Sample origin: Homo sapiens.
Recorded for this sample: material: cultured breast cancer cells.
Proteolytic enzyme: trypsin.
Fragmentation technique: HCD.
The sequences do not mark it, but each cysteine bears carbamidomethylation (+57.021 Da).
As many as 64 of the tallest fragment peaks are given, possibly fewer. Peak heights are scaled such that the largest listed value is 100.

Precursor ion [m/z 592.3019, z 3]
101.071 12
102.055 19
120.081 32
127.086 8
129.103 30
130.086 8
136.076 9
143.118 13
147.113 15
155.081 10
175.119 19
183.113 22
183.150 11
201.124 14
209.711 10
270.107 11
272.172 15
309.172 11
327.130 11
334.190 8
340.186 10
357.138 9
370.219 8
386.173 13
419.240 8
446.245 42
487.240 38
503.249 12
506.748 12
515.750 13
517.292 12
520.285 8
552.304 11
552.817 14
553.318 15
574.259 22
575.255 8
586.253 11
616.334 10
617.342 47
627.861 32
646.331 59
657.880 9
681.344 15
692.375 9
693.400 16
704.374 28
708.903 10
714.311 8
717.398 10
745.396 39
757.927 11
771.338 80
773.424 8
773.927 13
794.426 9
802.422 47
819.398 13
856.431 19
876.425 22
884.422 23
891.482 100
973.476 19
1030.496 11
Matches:
  RNVFEVGPGDSPTFPR (confident)
Modified residues: none
Chemical formula: C79H119N23O24
Mass error: +2.3 ppm
Explained intensity: 42%
Bond coverage: 13 of 15
Precursor neutral mass: 1773.884 Da
Residues whose order the peaks leave open: R1-V3
Identified fragments: 175.119 = y1, 272.172 = y2, 419.240 = y3, 520.285 = y4, 617.342 = y5, 309.172 = y5^2+, 704.374 = y6, 819.398 = y7, 876.425 = y8, 973.476 = y9, 487.240 = y9^2+, 1030.496 = y10, 515.750 = y10^2+, 370.219 = b3, 517.292 = b4, 646.331 = b5, 745.396 = b6, 802.422 = b7, 506.748 = y10-H2O^2+, 270.107 = internal PGD, 327.130 = internal GPGD, 357.138 = internal PGDS, 102.055 = imm(E), 120.081 = imm(F)